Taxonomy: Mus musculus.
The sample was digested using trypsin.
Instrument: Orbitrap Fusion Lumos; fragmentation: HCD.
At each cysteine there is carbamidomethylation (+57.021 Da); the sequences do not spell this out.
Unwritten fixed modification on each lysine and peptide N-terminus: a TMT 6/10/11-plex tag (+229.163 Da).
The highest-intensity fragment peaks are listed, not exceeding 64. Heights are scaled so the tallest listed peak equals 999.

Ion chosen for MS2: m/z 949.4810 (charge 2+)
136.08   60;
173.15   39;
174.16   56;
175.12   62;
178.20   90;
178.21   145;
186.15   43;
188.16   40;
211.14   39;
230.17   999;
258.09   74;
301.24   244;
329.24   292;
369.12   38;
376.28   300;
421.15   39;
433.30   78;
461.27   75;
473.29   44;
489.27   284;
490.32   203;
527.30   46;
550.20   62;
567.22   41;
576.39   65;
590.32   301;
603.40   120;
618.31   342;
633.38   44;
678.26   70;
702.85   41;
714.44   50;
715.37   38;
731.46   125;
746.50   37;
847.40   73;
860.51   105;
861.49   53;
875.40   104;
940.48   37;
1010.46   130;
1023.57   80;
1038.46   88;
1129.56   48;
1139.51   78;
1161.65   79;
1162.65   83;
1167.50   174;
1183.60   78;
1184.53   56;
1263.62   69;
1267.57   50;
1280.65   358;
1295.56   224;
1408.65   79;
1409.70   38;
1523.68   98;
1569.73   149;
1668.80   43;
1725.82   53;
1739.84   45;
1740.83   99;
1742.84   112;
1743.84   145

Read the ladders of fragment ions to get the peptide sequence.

For precursor m/z 949.4810 and charge 2+: neutral mass 1896.947 Da.

y series, read from the C-terminus, beginning at water plus a proton (19.018):
y1 376.28: +357.26 = K(+229.16)
y2 490.32: +114.04 = N
y3 603.40: +113.08 = L/I
y4 731.46: +128.06 = Q
y5 860.51: +129.05 = E
y6 1023.57: +163.06 = Y
y7 1183.60: +160.03 = C(+57.02)
y8 1280.65: +97.05 = P
y9 1409.70: +129.05 = E
y10 1569.73: +160.03 = C(+57.02)
From the last y ion up to MH+: 328.22 = V with the terminal +229.16

b ladder (N-terminus first), start = proton (1.007):
b1 329.24: +328.23 = V with the terminal +229.16
b2 489.27: +160.03 = C(+57.02)
b3 618.31: +129.04 = E
b4 715.37: +97.06 = P
b5 875.40: +160.03 = C(+57.02)
b6 1038.46: +163.06 = Y
b7 1167.50: +129.04 = E
b8 1295.56: +128.06 = Q
b9 1408.65: +113.09 = L/I
Taking water and the last b ion from MH+ leaves 471.29 = a gap that fits K(+229.16) + N (order open)

The sequence assigned to this spectrum is VCEPCYEQLNK, and its computed mass is 1896.948 Da. The ladders do not distinguish L from I.

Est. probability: 0.99
Ion assignments: 136.08 Imm-Y | 230.17 intact tag | 258.09 internal PC | 301.24 a1+ | 329.24 b1+ | 376.28 y1+ | 421.15 internal PCY | 461.27 a2+ | 473.29 y2-NH3+ | 489.27 b2+ | 490.32 y2+ | 550.20 internal EPCY | 590.32 a3+ | 603.40 y3+ | 618.31 b3+ | 678.26 internal PCYEQ | 714.44 y4-NH3+ | 715.37 b4+ | 731.46 y4+ | 847.40 a5+ | 860.51 y5+ | 875.40 b5+ | 940.48 precursor-H2O++ | 1010.46 a6+ | 1023.57 y6+ | 1038.46 b6+ | 1139.51 a7+ | 1167.50 b7+ | 1183.60 y7+ | 1263.62 y8-NH3+ | 1267.57 a8+ | 1280.65 y8+ | 1295.56 b8+ | 1408.65 b9+ | 1409.70 y9+ | 1569.73 y10+